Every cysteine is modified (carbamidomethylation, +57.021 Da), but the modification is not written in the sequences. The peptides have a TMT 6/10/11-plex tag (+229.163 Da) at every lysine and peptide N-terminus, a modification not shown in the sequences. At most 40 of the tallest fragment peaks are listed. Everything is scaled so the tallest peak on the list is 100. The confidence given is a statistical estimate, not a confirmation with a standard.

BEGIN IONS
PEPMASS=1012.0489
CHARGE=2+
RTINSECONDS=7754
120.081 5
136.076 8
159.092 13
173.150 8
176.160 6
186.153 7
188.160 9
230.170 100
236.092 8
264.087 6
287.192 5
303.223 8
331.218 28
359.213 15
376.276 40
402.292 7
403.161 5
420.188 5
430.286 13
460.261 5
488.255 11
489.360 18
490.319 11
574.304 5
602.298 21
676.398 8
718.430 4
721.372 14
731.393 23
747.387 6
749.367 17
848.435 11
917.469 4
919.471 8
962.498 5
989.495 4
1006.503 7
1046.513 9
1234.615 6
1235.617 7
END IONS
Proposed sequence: EENFVASVELWNK (confidence 99%)
Mass error: +0.2 ppm; Backbone bonds with an ion: 11 of 12; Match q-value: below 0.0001; Source protein: MAP kinase-activating death domain protein (Madd, Q80U28); Organism: Mus musculus
Identified fragments: cleaved tag 230.17; y1 376.28; a1 331.22; b3 602.30; b4 749.37; b1 359.21; a4 721.37; immonium W 159.09; b5 848.44; b2 488.26; y2 490.32; b6 919.47; y3 676.40; b9 iso1 1235.62; b7 1006.50; b9 1234.62; immonium F 120.08; a2 460.26; a3 574.30

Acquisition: The specimen is from Mus musculus. Conditions of this sample: strain: C57BL/6J background; material: hippocampus; time: postnatal day 20; extract: total proteome (phospho-enrichment flow-through), high-pH reversed-phase fraction; tmt mix: 5 control and 5 Ndr1/2 double knockout hippocampi; fraction: high-pH fraction 4. Cleavage enzyme: trypsin. Data were collected with HCD fragmentation on Orbitrap Eclipse.